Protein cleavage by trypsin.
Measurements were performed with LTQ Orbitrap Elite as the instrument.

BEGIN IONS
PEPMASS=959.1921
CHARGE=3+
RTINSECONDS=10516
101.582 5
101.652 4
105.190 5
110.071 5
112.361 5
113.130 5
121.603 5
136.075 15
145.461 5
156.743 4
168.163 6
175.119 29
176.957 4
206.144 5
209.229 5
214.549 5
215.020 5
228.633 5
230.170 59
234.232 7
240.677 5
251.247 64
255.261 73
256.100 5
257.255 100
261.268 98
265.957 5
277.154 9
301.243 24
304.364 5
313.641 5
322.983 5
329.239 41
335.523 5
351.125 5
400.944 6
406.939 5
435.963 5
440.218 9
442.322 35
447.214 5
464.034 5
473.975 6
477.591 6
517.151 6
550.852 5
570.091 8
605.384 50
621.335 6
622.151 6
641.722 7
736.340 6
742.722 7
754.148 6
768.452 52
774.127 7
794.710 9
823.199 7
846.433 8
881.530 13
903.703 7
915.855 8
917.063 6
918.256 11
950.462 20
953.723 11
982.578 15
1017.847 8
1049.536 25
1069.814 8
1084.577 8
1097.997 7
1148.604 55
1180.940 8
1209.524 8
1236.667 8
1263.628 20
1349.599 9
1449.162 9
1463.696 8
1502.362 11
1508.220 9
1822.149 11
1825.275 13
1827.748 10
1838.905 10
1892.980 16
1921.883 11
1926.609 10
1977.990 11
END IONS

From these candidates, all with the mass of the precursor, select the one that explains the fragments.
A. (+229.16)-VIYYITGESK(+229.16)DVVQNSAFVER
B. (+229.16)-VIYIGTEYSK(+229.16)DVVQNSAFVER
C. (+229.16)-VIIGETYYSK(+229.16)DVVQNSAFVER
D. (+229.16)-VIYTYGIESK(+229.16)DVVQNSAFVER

Candidate A: (+229.16)-VIYYITGESK(+229.16)DVVQNSAFVER.

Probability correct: 99%
Fragment assignments: 175.119 [y1 +R], 621.335 [y5], 950.462 [y8 +QNS], 1049.536 [y9 +V], 1148.604 [y10 +V], 1263.628 [y11 +D], 329.239 [b1 +(+229.16)-V], 442.322 [b2 +I], 605.384 [b3 +Y], 768.452 [b4 +Y], 881.530 [b5 +I], 982.578 [b6 +T], 1977.990 [y16-NH3], 301.243 [a1], 440.218 [int(IYY)], 136.075 [Imm-Y], 230.170 [tag ion]